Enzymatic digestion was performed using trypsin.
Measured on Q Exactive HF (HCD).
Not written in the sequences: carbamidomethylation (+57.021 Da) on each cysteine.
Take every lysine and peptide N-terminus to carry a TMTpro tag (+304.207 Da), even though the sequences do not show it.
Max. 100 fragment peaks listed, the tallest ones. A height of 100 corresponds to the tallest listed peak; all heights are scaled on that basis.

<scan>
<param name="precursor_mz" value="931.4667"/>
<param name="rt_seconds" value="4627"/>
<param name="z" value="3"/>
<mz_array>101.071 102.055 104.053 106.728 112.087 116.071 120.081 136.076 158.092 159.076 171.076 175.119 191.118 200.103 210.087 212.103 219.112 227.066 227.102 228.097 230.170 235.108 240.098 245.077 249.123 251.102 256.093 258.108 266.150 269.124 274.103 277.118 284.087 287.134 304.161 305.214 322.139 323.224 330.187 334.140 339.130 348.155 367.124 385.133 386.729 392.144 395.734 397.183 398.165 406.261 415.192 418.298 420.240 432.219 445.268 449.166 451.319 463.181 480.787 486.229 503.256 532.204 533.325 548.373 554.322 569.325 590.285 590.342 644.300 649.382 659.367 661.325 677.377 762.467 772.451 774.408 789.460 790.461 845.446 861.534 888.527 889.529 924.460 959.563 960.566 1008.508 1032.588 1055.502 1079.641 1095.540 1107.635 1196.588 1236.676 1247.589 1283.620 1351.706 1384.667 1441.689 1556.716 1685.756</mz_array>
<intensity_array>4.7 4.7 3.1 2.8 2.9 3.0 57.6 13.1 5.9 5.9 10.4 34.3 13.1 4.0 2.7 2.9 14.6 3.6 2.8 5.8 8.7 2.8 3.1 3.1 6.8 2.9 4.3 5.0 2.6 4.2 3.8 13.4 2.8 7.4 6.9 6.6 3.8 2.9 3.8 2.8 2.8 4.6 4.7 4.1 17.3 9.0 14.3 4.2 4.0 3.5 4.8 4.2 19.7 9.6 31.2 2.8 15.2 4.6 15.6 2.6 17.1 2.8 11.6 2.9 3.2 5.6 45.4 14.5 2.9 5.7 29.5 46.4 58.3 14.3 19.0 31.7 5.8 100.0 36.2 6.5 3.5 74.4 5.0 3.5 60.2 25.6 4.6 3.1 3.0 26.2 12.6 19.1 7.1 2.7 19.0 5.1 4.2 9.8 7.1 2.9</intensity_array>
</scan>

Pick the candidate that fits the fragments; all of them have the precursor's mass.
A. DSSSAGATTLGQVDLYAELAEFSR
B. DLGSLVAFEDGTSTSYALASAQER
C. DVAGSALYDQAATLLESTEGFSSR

B, which is DLGSLVAFEDGTSTSYALASAQER.

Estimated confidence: very strong, 99%
Explained peaks: 175.119 = y_1 | 304.161 = y_2 | 432.219 = y_3 | 503.256 = y_4 | 590.285 = y_5 | 661.325 = y_6 | 774.408 = y_7 | 845.446 = y_8 | 1008.508 = y_9 | 1095.540 = y_10 | 1196.588 = y_11 | 1283.620 = y_12 | 1384.667 = y_13 | 1441.689 = y_14 | 1556.716 = y_15 | 1685.756 = y_16 | 420.240 = b_1 | 533.325 = b_2 | 590.342 = b_3 | 677.377 = b_4 | 790.461 = b_5 | 889.529 = b_6 | 960.566 = b_7 | 1107.635 = b_8 | 1236.676 = b_9 | 1351.706 = b_10 | 158.092 = y_1-17 | 287.134 = y_2-17 | 415.192 = y_3-17 | 486.229 = y_4-17 | 644.300 = y_6-17 | 659.367 = b_4-18 | 772.451 = b_5-18 | 649.382 = a_4 | 762.467 = a_5 | 861.534 = a_6 | 1079.641 = a_8 | 159.076 = internal GT | 191.118 = internal AF-28 | 200.103 = internal AQ | 219.112 = internal AF | 227.066 = internal ED-18 | 235.108 = internal YA | 240.098 = internal QE-18 | 245.077 = internal ED | 249.123 = internal FE-28 | 251.102 = internal SY | 256.093 = internal DGT-18 | 258.108 = internal QE | 274.103 = internal DGT | 277.118 = internal FE | 322.139 = internal SYA | 348.155 = internal AFE | 392.144 = internal FED | 449.166 = internal FEDG | 463.181 = internal AFED | 101.071 = immonium Q | 102.055 = immonium E | 112.087 = immonium R-17 | 120.081 = immonium F | 136.076 = immonium Y | 305.214 = cleaved tag